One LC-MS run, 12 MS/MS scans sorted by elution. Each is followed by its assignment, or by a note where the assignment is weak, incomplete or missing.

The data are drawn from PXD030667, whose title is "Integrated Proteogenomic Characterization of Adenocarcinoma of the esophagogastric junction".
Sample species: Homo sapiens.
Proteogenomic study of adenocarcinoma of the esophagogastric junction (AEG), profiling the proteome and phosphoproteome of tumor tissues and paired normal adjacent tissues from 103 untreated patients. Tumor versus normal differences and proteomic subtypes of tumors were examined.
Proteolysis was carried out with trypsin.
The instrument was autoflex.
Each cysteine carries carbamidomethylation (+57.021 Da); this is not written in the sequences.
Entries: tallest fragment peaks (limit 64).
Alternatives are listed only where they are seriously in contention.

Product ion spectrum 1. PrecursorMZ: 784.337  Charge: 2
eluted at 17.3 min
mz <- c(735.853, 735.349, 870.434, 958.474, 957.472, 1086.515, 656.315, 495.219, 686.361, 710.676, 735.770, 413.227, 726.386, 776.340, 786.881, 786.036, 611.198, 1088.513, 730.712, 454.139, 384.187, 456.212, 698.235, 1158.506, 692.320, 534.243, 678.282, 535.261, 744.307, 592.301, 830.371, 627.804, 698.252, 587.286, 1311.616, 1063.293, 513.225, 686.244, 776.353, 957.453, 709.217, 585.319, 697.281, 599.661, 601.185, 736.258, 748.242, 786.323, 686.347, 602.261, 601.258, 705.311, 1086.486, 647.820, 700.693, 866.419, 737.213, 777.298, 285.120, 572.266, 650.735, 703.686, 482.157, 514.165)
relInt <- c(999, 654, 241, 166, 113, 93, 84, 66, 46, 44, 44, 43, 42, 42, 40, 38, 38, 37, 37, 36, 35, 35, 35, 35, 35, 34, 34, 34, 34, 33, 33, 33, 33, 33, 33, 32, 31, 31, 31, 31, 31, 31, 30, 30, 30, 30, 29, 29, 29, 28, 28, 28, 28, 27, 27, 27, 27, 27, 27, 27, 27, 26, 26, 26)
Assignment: SAGS[+79.9663]VESPSVSSTHR (confidence 99%)
Mods: phosphorylation on S4
Molecular formula: C59H99N20O28P
Neutral mass: 1566.659 Da
Peak identities:
| m/z | ion |
|---|---|
| 285.12 | b4-H3PO4 |
| 384.19 | b5-H3PO4 |
| 413.23 | y3 |
| 482.16 | b5 |
| 513.23 | b6-H3PO4 |
| 587.29 | y5 |
| 611.20 | b6 |
| 627.80 | y12-H3PO4 2+ |
| 656.32 | y13-H3PO4 2+ |
| 686.36 | y6 |
| 697.28 | b14 2+ |
| 698.24 | b7 |
| 705.31 | y13 2+ |
| 735.35 | p-H3PO4 2+ |
| 735.85 | p-H3PO4 2+ isotope |
| 870.43 | y8 |
| 957.47 | y9 |
| 1086.52 | y10 |
| 1158.51 | b13-H3PO4 |
| 1311.62 | y13-H3PO4 |

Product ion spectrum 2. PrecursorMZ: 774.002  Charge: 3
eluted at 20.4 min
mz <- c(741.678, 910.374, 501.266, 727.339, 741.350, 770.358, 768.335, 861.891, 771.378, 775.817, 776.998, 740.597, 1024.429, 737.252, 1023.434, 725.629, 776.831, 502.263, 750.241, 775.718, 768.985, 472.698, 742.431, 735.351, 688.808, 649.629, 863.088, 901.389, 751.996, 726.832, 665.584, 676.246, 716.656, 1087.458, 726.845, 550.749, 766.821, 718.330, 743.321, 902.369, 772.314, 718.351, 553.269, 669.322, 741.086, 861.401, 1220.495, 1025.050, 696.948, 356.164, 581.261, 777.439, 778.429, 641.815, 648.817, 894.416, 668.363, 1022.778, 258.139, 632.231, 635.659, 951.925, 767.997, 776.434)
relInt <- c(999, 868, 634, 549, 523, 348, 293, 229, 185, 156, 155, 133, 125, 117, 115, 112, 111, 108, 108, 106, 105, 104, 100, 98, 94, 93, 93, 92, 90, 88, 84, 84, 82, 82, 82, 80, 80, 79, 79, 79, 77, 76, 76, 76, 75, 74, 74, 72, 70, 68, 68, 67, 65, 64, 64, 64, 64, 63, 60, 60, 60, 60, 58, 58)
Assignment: GDREEEVERPVSS[+79.9663]PGDPEQK (confidence 70%) or GDREEEVERPVS[+79.9663]SPGDPEQK (confidence 20%)
Same sequence; the site is what is uncertain.
Neutral mass: 2318.984 Da
Peak identities for the leading candidate:
| m/z | ion |
|---|---|
| 258.14 | y2-NH3 |
| 472.70 | b8 2+ |
| 501.27 | y4 |
| 550.75 | b9 2+ |
| 648.82 | b11 2+ |
| 688.81 | y12 2+ |
| 716.66 | y18 3+ |
| 726.85 | b13-H3PO4 2+ |
| 741.35 | p-H3PO4 3+ |
| 741.68 | p-H3PO4 3+ isotope |
| 766.82 | b13-H2O 2+ |
| 768.00 | p-H2O 3+ |
| 768.34 | p-NH3 3+ |
| 770.36 | y7 |
| 775.82 | b13 2+ |
| 861.40 | b16-H3PO4 2+ |
| 901.39 | b16-H2O 2+ |
| 910.37 | b16 2+ |
| 1023.43 | b18 2+ |
| 1087.46 | b19 2+ |
| 1220.50 | y11 |

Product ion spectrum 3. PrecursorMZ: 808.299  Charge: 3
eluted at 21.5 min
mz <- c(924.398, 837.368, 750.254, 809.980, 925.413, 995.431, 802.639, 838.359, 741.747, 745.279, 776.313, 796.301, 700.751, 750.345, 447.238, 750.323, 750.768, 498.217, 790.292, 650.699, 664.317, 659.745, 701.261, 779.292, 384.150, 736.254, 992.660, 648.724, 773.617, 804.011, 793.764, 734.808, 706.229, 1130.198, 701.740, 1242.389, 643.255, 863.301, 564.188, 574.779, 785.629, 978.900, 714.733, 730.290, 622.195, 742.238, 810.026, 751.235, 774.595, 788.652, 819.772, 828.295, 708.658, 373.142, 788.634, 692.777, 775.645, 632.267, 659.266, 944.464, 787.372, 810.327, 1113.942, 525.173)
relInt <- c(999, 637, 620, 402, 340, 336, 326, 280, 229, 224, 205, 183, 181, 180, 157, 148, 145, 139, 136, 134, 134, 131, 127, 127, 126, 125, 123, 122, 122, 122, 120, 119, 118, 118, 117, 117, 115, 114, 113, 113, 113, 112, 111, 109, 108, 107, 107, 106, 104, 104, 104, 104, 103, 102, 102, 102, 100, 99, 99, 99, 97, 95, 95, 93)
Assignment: EGDS[+79.9663]DRDTGNDWASSSSEANSR (confidence 65%) or EGDSDRDT[+79.9663]GNDWASSSSEANSR (confidence 20%)
Same sequence; the site is what is uncertain.
Neutral mass: 2421.875 Da
Peak identities for the leading candidate:
| m/z | ion |
|---|---|
| 447.24 | y4 |
| 498.22 | y10 2+ |
| 564.19 | b10 2+ |
| 701.26 | b13-H3PO4 2+ |
| 706.23 | b12-NH3 2+ |
| 714.73 | b12 2+ |
| 741.75 | b13-NH3 2+ |
| 750.25 | b13 2+ |
| 750.35 | y7 |
| 775.65 | p-H3PO4 3+ |
| 776.31 | y15-NH3 2+ |
| 793.76 | b14 2+ |
| 802.64 | p-NH3 3+ |
| 828.30 | b15-H2O 2+ |
| 837.37 | y8 |
| 924.40 | y9 |
| 995.43 | y10 |
| 1242.39 | b11 |

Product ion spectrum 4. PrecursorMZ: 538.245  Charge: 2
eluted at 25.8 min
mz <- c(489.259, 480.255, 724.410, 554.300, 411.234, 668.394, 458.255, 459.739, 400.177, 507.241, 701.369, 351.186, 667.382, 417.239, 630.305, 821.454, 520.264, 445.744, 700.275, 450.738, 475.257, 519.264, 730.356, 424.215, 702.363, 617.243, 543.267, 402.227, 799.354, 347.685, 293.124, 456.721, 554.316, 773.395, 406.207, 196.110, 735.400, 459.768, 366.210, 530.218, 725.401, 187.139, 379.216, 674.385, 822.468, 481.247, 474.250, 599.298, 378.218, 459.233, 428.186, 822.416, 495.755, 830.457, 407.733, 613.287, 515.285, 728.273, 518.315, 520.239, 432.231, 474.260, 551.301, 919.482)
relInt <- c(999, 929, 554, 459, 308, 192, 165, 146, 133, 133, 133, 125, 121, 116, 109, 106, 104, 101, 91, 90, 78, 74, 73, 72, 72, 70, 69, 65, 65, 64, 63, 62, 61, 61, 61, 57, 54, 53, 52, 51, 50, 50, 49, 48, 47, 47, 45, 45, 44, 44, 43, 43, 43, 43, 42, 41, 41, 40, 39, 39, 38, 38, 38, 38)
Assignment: SS[+79.9663]PGIHLER (confidence 90%) or S[+79.9663]SPGIHLER (confidence 5%)
Same sequence; the site is what is uncertain.
Mods: phosphorylation on S2
Molecular formula: C42H71N14O17P
Neutral mass: 1074.475 Da
Peak identities for the leading candidate:
| m/z | ion |
|---|---|
| 402.23 | y7-H2O 2+ |
| 411.23 | y7 2+ |
| 417.24 | y3 |
| 424.22 | b5-H3PO4 |
| 445.74 | y8-H3PO4 2+ |
| 489.26 | p-H3PO4 2+ |
| 554.30 | y4 |
| 667.38 | y5 |
| 724.41 | y6 |
| 821.45 | y7 |

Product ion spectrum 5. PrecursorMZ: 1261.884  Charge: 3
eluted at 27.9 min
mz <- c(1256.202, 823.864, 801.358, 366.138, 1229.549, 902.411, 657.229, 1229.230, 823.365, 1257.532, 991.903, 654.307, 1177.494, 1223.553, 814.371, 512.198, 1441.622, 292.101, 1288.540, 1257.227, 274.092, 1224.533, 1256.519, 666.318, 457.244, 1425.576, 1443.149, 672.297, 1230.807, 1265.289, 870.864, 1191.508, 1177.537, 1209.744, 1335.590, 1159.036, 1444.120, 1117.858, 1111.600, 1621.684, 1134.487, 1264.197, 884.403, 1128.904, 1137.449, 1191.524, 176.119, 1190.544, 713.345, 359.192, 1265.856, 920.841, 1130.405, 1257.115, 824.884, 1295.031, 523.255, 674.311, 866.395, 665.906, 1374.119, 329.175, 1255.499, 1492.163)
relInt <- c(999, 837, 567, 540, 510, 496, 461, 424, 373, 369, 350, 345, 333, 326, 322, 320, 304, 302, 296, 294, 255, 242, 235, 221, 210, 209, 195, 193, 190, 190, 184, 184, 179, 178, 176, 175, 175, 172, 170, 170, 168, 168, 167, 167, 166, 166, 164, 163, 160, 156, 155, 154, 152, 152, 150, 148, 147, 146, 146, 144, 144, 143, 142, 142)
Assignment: VGVEASEETPQTSSSSARPGTPSDHQS[+79.9663]QEASQFER (confidence 25%) or VGVEASEETPQTSSSSARPGT[+79.9663]PSDHQSQEASQFER (confidence 15%) or VGVEASEETPQTSSSS[+79.9663]ARPGTPSDHQSQEASQFER (confidence 5%) or VGVEASEETPQTSSS[+79.9663]SARPGTPSDHQSQEASQFER (confidence 5%)
Same sequence; the site is what is uncertain.
Neutral mass: 3782.630 Da
Peak identities for the leading candidate:
| m/z | ion |
|---|---|
| 654.31 | b7-H2O |
| 666.32 | y5 |
| 801.36 | b8 |
| 814.37 | y14-H3PO4 2+ |
| 866.40 | y7 |
| 884.40 | b9-H2O |
| 902.41 | b9 |
| 1191.51 | y21 2+ |
| 1191.52 | y10-H3PO4 |
| 1229.23 | p-H3PO4 3+ |
| 1229.55 | y23-H3PO4 2+ |
| 1256.20 | p-NH3 3+ |
| 1441.62 | y26 2+ |
| 1443.15 | y27-H3PO4 2+ |
| 1492.16 | y27 2+ |

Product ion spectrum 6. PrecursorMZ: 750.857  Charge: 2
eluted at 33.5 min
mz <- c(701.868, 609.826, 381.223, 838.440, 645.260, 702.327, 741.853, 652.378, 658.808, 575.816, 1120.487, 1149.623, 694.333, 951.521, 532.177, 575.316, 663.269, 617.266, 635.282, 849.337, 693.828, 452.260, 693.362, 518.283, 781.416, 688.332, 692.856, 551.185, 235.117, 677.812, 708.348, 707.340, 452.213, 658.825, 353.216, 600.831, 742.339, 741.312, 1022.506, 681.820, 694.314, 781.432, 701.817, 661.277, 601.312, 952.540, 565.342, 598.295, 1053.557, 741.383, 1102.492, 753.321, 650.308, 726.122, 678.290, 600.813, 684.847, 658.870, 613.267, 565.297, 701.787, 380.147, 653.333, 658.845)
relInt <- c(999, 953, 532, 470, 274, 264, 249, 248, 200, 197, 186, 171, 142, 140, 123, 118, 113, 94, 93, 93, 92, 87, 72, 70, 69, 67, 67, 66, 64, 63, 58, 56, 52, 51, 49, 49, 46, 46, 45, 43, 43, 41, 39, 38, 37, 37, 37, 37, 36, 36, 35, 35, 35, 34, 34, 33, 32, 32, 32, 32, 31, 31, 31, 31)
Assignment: SPS[+79.9663]PTLGESLAPHK (confidence 99%)
Mods: phosphorylation on S3
Molecular formula: C62H102N17O24P
Neutral mass: 1499.699 Da
Peak identities:
| m/z | ion |
|---|---|
| 235.12 | internal PH |
| 381.22 | y3 |
| 452.21 | b5-H3PO4 |
| 452.26 | y4 |
| 532.18 | b5-H2O |
| 565.30 | b6-H3PO4 |
| 565.34 | y5 |
| 575.32 | y11 2+ |
| 609.83 | y12-H3PO4 2+ |
| 635.28 | a6 |
| 645.26 | b6-H2O |
| 652.38 | y6 |
| 658.81 | y12 2+ |
| 663.27 | b6 |
| 701.87 | p-H3PO4 2+ |
| 707.34 | y13 2+ |
| 741.85 | p-H2O 2+ |
| 742.34 | p-NH3 2+ |
| 781.42 | y7 |
| 838.44 | y8 |
| 849.34 | b8 |
| 951.52 | y9 |
| 1022.51 | b11-H3PO4 |
| 1120.49 | b11 |
| 1149.62 | y11 |

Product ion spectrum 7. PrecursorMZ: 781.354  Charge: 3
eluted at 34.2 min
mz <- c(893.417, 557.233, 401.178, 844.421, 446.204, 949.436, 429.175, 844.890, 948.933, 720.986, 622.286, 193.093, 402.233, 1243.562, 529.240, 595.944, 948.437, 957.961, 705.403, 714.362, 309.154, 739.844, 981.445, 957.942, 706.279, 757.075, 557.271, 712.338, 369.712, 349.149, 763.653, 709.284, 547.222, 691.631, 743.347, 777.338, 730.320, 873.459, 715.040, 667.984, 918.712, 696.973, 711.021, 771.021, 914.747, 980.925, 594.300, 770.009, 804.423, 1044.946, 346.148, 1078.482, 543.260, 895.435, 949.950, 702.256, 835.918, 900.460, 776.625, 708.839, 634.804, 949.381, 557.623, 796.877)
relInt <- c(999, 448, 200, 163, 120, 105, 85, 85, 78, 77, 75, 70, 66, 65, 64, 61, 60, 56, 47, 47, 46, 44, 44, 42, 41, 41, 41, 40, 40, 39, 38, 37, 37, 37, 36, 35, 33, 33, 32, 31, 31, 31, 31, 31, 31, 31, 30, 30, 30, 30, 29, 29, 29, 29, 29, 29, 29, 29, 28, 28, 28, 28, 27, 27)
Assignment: [-17.0265]-QPGYQPPNPHPGPSS[+79.9663]PPAAPASK (confidence 70%) or [-17.0265]-QPGYQPPNPHPGPS[+79.9663]SPPAAPASK (confidence 20%)
Same sequence; the site is what is uncertain.
Neutral mass: 2341.040 Da
Peak identities for the leading candidate:
| m/z | ion |
|---|---|
| 309.15 | internal PPN |
| 349.15 | internal GYQ |
| 369.71 | y8 2+ |
| 401.18 | a4 |
| 402.23 | y4 |
| 429.18 | b4 |
| 446.20 | internal PGYQ |
| 529.24 | a5 |
| 557.23 | b5 |
| 622.29 | y13 2+ |
| 844.42 | y18-H3PO4 2+ |
| 844.89 | y17 2+ |
| 893.42 | y18 2+ |
| 948.44 | y19-H2O 2+ |
| 948.93 | y19-NH3 2+ |
| 949.44 | y19-NH3 2+ isotope |
| 1243.56 | y13 |

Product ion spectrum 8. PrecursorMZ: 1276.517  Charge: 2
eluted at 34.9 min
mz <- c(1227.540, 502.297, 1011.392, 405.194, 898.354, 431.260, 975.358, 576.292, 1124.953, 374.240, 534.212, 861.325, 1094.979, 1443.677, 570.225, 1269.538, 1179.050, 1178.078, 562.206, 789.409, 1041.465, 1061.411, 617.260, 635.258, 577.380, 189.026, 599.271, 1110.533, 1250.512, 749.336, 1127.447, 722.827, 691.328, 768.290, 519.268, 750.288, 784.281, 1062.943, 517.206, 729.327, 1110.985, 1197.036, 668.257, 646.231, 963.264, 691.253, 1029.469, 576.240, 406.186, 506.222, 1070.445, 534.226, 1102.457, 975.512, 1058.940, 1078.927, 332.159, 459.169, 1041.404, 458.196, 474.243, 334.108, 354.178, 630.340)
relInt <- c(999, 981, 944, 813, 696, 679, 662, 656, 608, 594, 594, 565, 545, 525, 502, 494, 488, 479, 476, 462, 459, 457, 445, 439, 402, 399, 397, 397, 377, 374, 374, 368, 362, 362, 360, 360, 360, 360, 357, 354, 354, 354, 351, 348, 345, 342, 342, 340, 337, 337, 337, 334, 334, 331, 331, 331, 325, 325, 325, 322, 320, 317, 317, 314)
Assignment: ESSTFTDENPSET[+79.9663]EESEAAGGIGK (confidence 40%) or ESSTFTDENPS[+79.9663]ETEESEAAGGIGK (confidence 30%) or ESSTFTDENPSETEES[+79.9663]EAAGGIGK (confidence 20%)
Same sequence; the site is what is uncertain.
Neutral mass: 2551.019 Da
Peak identities for the leading candidate:
| m/z | ion |
|---|---|
| 374.24 | y4 |
| 431.26 | y5 |
| 502.30 | y6 |
| 635.26 | b6-H2O |
| 750.29 | b7-H2O |
| 789.41 | y9 |
| 1011.39 | b9 |
| 1029.47 | y11-H2O |
| 1124.95 | y21 2+ |

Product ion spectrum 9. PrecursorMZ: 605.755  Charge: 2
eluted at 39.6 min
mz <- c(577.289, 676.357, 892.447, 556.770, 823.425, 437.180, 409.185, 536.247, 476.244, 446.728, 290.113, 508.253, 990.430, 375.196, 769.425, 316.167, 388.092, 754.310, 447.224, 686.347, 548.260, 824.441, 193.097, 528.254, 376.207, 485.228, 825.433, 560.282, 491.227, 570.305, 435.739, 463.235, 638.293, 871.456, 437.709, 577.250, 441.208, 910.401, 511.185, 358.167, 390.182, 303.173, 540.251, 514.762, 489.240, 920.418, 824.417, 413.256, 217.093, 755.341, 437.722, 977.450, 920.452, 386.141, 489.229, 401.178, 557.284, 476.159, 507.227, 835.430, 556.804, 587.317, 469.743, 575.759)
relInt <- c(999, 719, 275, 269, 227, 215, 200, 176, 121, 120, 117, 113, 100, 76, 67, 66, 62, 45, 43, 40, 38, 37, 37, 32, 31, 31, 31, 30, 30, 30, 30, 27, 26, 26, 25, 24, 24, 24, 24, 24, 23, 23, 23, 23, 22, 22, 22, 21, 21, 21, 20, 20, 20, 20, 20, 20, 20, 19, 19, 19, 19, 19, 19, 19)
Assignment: GYS[+79.9663]FVTTAER (confidence 99%)
Mods: phosphorylation on S3
Molecular formula: C50H76N13O20P
Neutral mass: 1209.495 Da
Peak identities:
| m/z | ion |
|---|---|
| 193.10 | a2 |
| 290.11 | b3-H3PO4 |
| 358.17 | y3-NH3 |
| 375.20 | y3 |
| 388.09 | b3 |
| 437.18 | b4-H3PO4 |
| 446.73 | y8-H3PO4 2+ |
| 476.24 | y4 |
| 528.25 | y9-H3PO4 2+ |
| 536.25 | b5-H3PO4 |
| 556.77 | p-H3PO4 2+ |
| 577.25 | y9 2+ |
| 577.29 | y5 |
| 676.36 | y6 |
| 823.43 | y7 |
| 892.45 | y8-H3PO4 |
| 990.43 | y8 |

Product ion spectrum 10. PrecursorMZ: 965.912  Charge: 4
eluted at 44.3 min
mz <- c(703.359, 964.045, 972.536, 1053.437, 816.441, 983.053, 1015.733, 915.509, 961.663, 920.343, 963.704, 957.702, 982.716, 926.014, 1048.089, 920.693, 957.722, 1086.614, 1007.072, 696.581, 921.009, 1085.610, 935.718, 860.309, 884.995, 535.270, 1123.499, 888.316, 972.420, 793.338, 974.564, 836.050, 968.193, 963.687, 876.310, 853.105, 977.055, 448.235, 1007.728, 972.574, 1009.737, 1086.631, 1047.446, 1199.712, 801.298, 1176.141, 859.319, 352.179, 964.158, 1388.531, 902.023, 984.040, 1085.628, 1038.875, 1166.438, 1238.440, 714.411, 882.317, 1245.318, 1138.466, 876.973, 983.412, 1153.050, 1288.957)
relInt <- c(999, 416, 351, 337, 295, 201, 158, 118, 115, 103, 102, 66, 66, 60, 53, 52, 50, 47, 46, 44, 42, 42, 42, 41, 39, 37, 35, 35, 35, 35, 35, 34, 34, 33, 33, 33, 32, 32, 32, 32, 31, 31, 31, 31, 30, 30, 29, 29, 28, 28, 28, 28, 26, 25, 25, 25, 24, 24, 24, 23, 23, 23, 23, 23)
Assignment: EDPHGTRTSDDT[+79.9663]PNHGCEDASDTSLLGVLPASEATK (confidence 25%) or EDPHGTRTSDDTPNHGCEDAS[+79.9663]DTSLLGVLPASEATK (confidence 15%) or EDPHGTRTSDDTPNHGCEDASDTS[+79.9663]LLGVLPASEATK (confidence 15%) or EDPHGTRTS[+79.9663]DDTPNHGCEDASDTSLLGVLPASEATK (confidence 10%)
Same sequence; the site is what is uncertain.
Neutral mass: 3859.619 Da
Peak identities for the leading candidate:
| m/z | ion |
|---|---|
| 352.18 | y7 2+ |
| 448.24 | y4 |
| 535.27 | y5 |
| 703.36 | y7 |
| 816.44 | y8 |
| 859.32 | b23 3+ |
| 888.32 | b24 3+ |
| 915.51 | y9 |
| 926.01 | b25 3+ |
| 961.66 | p-NH3 4+ |
| 963.70 | b26 3+ |
| 972.54 | y10 |
| 982.72 | b27 3+ |
| 983.05 | b27 3+ isotope |
| 1015.73 | b28 3+ |
| 1053.44 | b29 3+ |
| 1085.63 | y11 |
| 1086.63 | y11 isotope |
| 1138.47 | b32 3+ |
| 1388.53 | b25 2+ |

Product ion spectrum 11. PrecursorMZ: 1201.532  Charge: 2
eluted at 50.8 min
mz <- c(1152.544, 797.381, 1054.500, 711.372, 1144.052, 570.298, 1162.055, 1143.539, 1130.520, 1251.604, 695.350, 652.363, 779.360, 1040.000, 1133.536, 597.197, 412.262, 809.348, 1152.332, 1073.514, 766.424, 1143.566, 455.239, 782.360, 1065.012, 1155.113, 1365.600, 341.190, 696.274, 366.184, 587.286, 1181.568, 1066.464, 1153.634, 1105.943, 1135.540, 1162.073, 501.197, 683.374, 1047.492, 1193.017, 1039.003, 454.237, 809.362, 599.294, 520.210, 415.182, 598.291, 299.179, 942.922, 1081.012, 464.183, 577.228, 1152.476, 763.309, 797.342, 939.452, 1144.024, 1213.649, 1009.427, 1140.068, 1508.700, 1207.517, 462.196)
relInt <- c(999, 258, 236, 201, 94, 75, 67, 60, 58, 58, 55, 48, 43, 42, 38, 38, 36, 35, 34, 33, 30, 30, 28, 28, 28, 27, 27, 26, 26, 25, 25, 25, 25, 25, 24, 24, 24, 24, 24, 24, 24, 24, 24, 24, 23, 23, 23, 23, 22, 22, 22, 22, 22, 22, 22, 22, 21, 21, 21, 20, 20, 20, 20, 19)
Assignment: TGS[+79.9663]RDVIPMDALGPDGYSTVDR (confidence 80%) or T[+79.9663]GSRDVIPMDALGPDGYSTVDR (confidence 5%)
Same sequence; the site is what is uncertain.
Neutral mass: 2401.049 Da
Peak identities for the leading candidate:
| m/z | ion |
|---|---|
| 597.20 | b5 |
| 598.29 | b6-H3PO4 |
| 696.27 | b6 |
| 711.37 | b7-H3PO4 |
| 779.36 | y7-H2O |
| 797.38 | y7 |
| 809.36 | b7 |
| 1039.00 | y19 2+ |
| 1054.50 | b10-H3PO4 |
| 1066.46 | y10 |
| 1073.51 | y20-H3PO4 2+ |
| 1152.48 | b10 |
| 1152.54 | p-H3PO4 2+ |
| 1193.02 | p-NH3 2+ |

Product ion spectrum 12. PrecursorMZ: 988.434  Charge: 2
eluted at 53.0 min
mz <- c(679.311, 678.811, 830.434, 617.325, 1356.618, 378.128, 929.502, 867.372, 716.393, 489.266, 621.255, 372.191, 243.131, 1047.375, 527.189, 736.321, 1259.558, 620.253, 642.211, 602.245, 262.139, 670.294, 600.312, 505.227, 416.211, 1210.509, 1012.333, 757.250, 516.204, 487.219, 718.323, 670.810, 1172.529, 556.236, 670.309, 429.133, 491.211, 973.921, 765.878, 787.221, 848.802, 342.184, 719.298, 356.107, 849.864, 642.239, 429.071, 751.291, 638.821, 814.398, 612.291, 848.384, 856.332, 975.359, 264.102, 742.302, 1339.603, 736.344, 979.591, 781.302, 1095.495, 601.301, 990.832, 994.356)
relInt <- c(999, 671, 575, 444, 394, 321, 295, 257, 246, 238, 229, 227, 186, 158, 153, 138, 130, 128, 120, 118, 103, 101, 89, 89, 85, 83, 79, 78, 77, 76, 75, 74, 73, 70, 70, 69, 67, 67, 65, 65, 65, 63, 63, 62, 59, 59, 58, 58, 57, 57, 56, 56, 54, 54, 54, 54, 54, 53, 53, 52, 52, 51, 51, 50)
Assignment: ELFDDPSY[+79.9663]VNVQNLDK (confidence 99%)
Mods: phosphorylation on Y8
Molecular formula: C84H127N20O33P
Neutral mass: 1974.853 Da
Peak identities:
| m/z | ion |
|---|---|
| 243.13 | b2 |
| 262.14 | y2 |
| 372.19 | b3-H2O |
| 378.13 | internal FDD |
| 487.22 | b4-H2O |
| 489.27 | y4 |
| 491.21 | internal LFDD |
| 505.23 | b4 |
| 527.19 | internal PSY[+79.9663]V |
| 602.25 | b5-H2O |
| 617.33 | y5 |
| 620.25 | b5 |
| 670.29 | y11-NH3 2+ |
| 678.81 | y11 2+ |
| 679.31 | y11 2+ isotope |
| 716.39 | y6 |
| 736.32 | y12 2+ |
| 830.43 | y7 |
| 867.37 | y14 2+ |
| 929.50 | y8 |
| 1047.38 | b8 |
| 1172.53 | y9 |
| 1259.56 | y10 |
| 1339.60 | y11-NH3 |
| 1356.62 | y11 |